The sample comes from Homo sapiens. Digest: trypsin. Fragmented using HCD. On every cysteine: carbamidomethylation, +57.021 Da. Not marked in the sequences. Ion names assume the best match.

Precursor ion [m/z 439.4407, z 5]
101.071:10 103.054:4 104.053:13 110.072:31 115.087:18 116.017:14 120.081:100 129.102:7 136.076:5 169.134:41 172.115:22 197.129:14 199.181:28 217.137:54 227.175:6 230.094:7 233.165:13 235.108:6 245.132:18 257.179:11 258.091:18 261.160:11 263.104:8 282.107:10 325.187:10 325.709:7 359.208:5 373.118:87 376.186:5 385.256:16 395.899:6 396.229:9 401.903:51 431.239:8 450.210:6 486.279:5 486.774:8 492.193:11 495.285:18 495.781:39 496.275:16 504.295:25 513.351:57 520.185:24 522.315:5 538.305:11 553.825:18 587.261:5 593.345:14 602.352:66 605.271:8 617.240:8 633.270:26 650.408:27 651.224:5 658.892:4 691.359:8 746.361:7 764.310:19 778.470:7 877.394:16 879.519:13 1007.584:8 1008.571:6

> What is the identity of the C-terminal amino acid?
Lysine, K.

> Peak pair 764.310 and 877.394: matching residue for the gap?
gap=113.084; residue=leucine or isoleucine (L/I); residue mass=113.084

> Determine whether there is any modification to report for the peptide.
Nope.

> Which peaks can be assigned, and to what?
513.351	y4
257.179	y4^2
650.408	y5
325.709	y5^2
778.470	y6
879.519	y7
1007.584	y8
504.295	y8^2
553.825	y9^2
602.352	y10^2
401.903	y10^3
658.892	y11^2
245.132	b2
617.240	b5
764.310	b6
877.394	b7
129.102	y1-H2O
495.285	y8-H2O^2
495.781	y8-NH3^2
593.345	y10-H2O^2
217.137	a2
169.134	PV-CO internal
197.129	PV internal
199.181	LI-CO internal
227.175	LI internal
230.094	PC-CO internal
233.165	FL-CO internal
235.108	DF-CO internal
258.091	PC internal
261.160	FL internal
263.104	DF internal
325.187	PVQ internal
373.118	PCD internal
376.186	DFL internal
520.185	PCDF internal
633.270	PCDFL internal
101.071	immonium Q
104.053	immonium M
110.072	immonium H
120.081	immonium F

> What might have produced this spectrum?
MIPCDFLIPVQTQHPIRK
ID confidence: near certain, 99%
Other possibilities: none

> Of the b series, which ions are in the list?
b2, b5, b6 and b7.

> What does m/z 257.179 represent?
At m/z 257.179 the ion is y4^2, which denotes the last 4 residues (PIRK), charge 2+.

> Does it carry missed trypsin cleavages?
n = 1; after R17.